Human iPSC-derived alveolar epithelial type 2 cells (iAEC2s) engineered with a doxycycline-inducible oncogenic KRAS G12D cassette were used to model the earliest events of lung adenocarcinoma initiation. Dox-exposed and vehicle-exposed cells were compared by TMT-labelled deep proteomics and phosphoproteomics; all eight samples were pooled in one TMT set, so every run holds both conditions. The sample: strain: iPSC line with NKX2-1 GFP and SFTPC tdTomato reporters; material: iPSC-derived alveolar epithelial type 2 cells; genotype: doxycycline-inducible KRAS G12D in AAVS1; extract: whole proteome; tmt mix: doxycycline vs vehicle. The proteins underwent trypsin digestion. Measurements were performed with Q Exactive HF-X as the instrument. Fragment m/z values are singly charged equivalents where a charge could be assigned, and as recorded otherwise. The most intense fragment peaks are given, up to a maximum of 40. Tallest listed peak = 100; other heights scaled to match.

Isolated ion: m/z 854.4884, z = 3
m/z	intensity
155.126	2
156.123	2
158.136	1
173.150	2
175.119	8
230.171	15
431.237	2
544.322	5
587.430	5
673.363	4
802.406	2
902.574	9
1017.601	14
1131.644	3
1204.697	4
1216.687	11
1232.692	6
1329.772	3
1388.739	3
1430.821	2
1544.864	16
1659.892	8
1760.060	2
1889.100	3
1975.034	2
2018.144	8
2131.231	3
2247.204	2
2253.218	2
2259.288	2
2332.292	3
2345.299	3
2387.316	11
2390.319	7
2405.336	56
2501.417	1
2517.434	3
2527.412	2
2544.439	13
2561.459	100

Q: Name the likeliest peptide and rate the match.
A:
1) (+229.16)-K(+229.16)LSDDNTIGK(+229.16)EEIQQR	99%

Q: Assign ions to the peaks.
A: prec (2561.459), y11 (1544.864), cleaved tag (230.171), b5 (1017.601), y8 (1216.687), b4 (902.574), y1 (175.119), b12 (2018.144), y12 (1659.892), b7 (1232.692), y4 (544.322), b1 (587.430), a7 (1204.697), y5 (673.363), y9 (1329.772), b6 (1131.644), b11 (1889.100), b13 (2131.231), y15 (1975.034), y3 (431.237), y10 (1430.821), b14 (2259.288), y6 (802.406), b10 (1760.060)

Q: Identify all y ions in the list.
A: y1, y3, y4, y5, y6, y8, y9, y10, y11, y12 and y15.